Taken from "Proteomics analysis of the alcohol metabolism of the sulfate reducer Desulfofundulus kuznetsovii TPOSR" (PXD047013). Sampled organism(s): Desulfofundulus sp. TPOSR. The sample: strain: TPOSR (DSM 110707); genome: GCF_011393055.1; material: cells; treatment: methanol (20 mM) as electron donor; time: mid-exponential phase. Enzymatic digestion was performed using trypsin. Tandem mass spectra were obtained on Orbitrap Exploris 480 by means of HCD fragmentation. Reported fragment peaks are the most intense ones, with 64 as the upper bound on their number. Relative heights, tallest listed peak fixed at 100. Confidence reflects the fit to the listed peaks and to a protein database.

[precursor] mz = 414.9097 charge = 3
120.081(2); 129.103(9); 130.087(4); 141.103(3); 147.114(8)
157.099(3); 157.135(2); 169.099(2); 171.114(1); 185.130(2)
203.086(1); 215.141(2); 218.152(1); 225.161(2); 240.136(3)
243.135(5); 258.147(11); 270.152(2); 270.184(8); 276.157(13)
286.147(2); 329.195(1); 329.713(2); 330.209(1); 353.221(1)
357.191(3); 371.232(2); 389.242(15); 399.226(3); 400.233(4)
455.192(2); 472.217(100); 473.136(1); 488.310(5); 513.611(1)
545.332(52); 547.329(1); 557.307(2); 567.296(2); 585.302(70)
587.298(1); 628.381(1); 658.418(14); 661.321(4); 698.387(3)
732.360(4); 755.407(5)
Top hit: READILGVIEK (99%)
Mods: none
Molecular formula: C54H95N15O18
Calculated mass: 1241.6980 Da
Share of listed intensity explained: 89%
Cleavages seen: 8 of 10
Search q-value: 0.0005
Neutral mass: 1241.707 Da
Annotation: 147.114 [y1], 276.157 [y2], 389.242 [y3], 488.310 [y4], 545.332 [y5], 658.418 [y6], 329.713 [y6^2+], 357.191 [b3], 472.217 [b4], 585.302 [b5], 698.387 [b6], 755.407 [b7], 129.103 [y1-H2O], 130.087 [y1-NH3], 258.147 [y2-H2O], 371.232 [y3-H2O], 455.192 [b4-NH3], 567.296 [b5-H2O], 329.195 [a3], 557.307 [a5], 157.099 [internal-GV], 171.114 [internal-LG], 215.141 [internal-IE-CO], 243.135 [internal-IE], 270.184 [internal-LGV], 399.226 [internal-DILG]